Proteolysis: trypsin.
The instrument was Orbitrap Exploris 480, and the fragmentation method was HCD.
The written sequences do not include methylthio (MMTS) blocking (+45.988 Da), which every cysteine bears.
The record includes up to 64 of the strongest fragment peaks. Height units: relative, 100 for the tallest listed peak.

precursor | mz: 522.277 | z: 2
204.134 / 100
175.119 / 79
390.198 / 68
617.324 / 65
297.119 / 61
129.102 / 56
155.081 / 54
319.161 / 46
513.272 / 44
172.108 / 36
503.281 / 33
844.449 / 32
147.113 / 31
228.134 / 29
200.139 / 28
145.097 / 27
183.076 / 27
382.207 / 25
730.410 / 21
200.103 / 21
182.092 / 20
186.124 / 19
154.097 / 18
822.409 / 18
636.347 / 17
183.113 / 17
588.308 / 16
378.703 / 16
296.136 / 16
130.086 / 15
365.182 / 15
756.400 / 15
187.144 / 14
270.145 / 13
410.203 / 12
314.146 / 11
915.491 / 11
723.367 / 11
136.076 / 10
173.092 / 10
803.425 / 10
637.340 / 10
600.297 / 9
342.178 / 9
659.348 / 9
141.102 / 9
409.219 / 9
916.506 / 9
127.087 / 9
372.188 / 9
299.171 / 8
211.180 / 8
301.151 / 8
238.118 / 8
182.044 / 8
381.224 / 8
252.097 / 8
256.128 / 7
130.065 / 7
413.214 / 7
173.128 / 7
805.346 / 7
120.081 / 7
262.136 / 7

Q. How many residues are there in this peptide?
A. Peptide length = 10 residues.

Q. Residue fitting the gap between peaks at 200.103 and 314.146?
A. Gap 114.043: asparagine (N), residue mass 114.043.

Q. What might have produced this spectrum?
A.
#1 QANINIADGK, 99%

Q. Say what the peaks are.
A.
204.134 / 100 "y2"
175.119 / 79 "unassigned"
390.198 / 68 "y4"
617.324 / 65 "y6"
297.119 / 61 "b3-NH3"
129.102 / 56 "y1-H2O"
155.081 / 54 "unassigned"
319.161 / 46 "y3"
513.272 / 44 "precursor-H2O(2+)"
172.108 / 36 "a2"
503.281 / 33 "y5"
844.449 / 32 "y8"
147.113 / 31 "y1"
228.134 / 29 "internal-NI"
200.139 / 28 "internal-NI-CO"
145.097 / 27 "unassigned"
183.076 / 27 "b2-NH3"
382.207 / 25 "unassigned"
730.410 / 21 "y7"
200.103 / 21 "b2"
182.092 / 20 "b2-H2O"
186.124 / 19 "y2-H2O"
154.097 / 18 "unassigned"
822.409 / 18 "b8-H2O"
636.347 / 17 "b6-H2O"
183.113 / 17 "unassigned"
588.308 / 16 "unassigned"
378.703 / 16 "unassigned"
296.136 / 16 "b3-H2O"
130.086 / 15 "y1-NH3"
365.182 / 15 "unassigned"
756.400 / 15 "unassigned"
187.144 / 14 "unassigned"
270.145 / 13 "unassigned"
410.203 / 12 "b4-NH3"
314.146 / 11 "b3"
915.491 / 11 "y9"
723.367 / 11 "unassigned"
136.076 / 10 "unassigned"
173.092 / 10 "unassigned"
803.425 / 10 "unassigned"
637.340 / 10 "unassigned"
600.297 / 9 "y6-NH3"
342.178 / 9 "internal-NIN"
659.348 / 9 "unassigned"
141.102 / 9 "unassigned"
409.219 / 9 "b4-H2O"
916.506 / 9 "unassigned"
127.087 / 9 "unassigned"
372.188 / 9 "y4-H2O"
299.171 / 8 "internal-ANI"
211.180 / 8 "unassigned"
301.151 / 8 "y3-H2O"
238.118 / 8 "unassigned"
182.044 / 8 "unassigned"
381.224 / 8 "unassigned"
252.097 / 8 "unassigned"
256.128 / 7 "unassigned"
130.065 / 7 "unassigned"
413.214 / 7 "internal-ANIN"
173.128 / 7 "unassigned"
805.346 / 7 "unassigned"
120.081 / 7 "unassigned"
262.136 / 7 "unassigned"

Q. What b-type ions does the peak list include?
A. b2 and b3.